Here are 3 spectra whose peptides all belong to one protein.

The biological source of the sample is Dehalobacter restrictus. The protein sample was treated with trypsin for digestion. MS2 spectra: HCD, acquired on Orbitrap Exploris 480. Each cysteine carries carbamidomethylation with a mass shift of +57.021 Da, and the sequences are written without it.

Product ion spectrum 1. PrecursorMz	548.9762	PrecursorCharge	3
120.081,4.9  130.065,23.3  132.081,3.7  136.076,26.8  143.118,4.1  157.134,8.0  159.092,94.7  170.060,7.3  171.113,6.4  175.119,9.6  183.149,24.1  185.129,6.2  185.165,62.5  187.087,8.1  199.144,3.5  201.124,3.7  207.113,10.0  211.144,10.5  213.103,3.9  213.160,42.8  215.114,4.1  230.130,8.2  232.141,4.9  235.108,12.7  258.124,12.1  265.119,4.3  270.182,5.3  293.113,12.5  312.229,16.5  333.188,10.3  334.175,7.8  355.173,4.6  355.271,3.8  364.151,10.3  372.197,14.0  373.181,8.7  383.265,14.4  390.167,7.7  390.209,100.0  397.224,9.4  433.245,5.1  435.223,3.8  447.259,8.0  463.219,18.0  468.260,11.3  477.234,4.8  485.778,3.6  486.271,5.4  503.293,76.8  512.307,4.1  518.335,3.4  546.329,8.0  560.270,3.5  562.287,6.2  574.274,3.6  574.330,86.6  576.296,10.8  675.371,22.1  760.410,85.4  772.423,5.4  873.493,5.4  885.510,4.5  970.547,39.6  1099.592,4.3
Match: IVVAYEPIWAIGTGR
Confidence: 99%
Runners-up: nothing close
Matched peaks: Imm-Y at 136.076, int VA-CO at 143.118, int AI-CO at 157.134, Imm-W at 159.092, int VA at 171.113, y1 at 175.119, int PI-CO at 183.149, int AI at 185.129, a2 at 185.165, int VV at 199.144, int AY-CO at 207.113, int PI at 211.144, b2 at 213.160, y2-NH3 at 215.114, int WA-CO at 230.130, y2 at 232.141, int AY at 235.108, int WA at 258.124, int YE-CO at 265.119, int VVA at 270.182, int YE at 293.113, b3 at 312.229, y3 at 333.188, int VAY at 334.175, a4 at 355.271, int AYE at 364.151, y4-H2O at 372.197, y4-NH3 at 373.181, b4 at 383.265, int YEP at 390.167, y4 at 390.209, int PIW at 397.224, int VVAY at 433.245, int VAYE at 463.219, int PIWA at 468.260, y9++ at 485.778, y5-NH3 at 486.271, y5 at 503.293, a5 at 518.335, b5 at 546.329, y6 at 574.330, b6 at 675.371, y7 at 760.410, b7 at 772.423, y8 at 873.493, b8 at 885.510, y9 at 970.547, y10 at 1099.592

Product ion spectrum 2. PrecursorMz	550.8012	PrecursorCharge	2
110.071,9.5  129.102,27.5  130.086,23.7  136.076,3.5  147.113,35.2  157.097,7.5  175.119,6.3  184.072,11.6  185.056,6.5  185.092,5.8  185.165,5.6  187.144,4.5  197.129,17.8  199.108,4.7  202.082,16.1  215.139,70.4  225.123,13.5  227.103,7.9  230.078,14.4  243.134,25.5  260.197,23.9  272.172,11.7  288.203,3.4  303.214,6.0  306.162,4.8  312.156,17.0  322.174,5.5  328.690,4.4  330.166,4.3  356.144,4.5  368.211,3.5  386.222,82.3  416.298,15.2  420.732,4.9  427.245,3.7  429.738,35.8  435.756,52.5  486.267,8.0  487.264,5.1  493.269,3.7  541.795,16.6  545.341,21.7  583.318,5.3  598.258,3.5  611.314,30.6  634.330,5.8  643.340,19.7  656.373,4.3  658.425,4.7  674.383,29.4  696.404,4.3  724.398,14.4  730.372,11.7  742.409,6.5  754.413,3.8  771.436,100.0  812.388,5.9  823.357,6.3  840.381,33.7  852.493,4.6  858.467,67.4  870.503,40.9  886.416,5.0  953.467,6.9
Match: ELSPEEIRK
Confidence: 99%
Runners-up: nothing close
Matched peaks: y1-H2O at 129.102, y1-NH3 at 130.086, y1 at 147.113, int SP-CO at 157.097, int SP at 185.092, int PE-CO at 199.108, a2 at 215.139, b2-H2O at 225.123, int PE at 227.103, b2 at 243.134, y2 at 303.214, b3-H2O at 312.156, y5-H2O++ at 328.690, b3 at 330.166, int PEE at 356.144, y6++ at 386.222, y3 at 416.298, y7-H2O++ at 420.732, y7++ at 429.738, precursor-H2O++ at 541.795, y4 at 545.341, y5-H2O at 656.373, y5 at 674.383, y6-NH3 at 754.413, y6 at 771.436, y7 at 858.467

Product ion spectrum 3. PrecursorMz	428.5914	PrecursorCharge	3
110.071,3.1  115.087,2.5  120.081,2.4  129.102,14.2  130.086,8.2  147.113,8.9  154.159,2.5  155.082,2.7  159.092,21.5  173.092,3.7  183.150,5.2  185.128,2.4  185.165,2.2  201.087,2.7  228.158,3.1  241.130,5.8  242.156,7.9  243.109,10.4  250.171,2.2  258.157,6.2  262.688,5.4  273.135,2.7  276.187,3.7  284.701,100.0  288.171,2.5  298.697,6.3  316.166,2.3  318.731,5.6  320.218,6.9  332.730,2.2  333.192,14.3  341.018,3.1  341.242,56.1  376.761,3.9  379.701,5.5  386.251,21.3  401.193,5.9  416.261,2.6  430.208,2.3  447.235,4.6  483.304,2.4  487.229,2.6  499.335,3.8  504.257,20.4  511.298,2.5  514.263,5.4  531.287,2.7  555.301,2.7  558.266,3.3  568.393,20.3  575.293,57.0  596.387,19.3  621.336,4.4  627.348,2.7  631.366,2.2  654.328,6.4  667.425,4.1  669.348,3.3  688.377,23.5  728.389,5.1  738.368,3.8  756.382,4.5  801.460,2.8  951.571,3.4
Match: TRKPIIAGNWK
Confidence: 99%
Runners-up: nothing close
Matched peaks: y1-H2O at 129.102, y1-NH3 at 130.086, y1 at 147.113, Imm-W at 159.092, int IA at 185.128, b2-NH3 at 241.130, b4++ at 242.156, int AGN at 243.109, b2 at 258.157, b5++ at 298.697, y2-NH3 at 316.166, y2 at 333.192, b3 at 386.251, y3-NH3 at 430.208, y3 at 447.235, b4 at 483.304, y4-NH3 at 487.229, y4 at 504.257, y5-NH3 at 558.266, a5 at 568.393, y5 at 575.293, b5 at 596.387, y6 at 688.377, y7 at 801.460, b9 at 951.571
Further peaks fit a co-eluting peptide: VREELEDGIAR (3+, m/z 429.56): y4 at 416.261, b4 at 514.263, y5 at 531.287, b5 at 627.348

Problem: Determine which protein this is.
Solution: Triosephosphate isomerase (tpiA, A0A857DL47).

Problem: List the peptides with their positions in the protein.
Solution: TRKPIIAGNWK (2-12), ELSPEEIRK (157-165), IVVAYEPIWAIGTGR (166-180).

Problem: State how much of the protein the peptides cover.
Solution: covered=35; length=254 residues; coverage=14%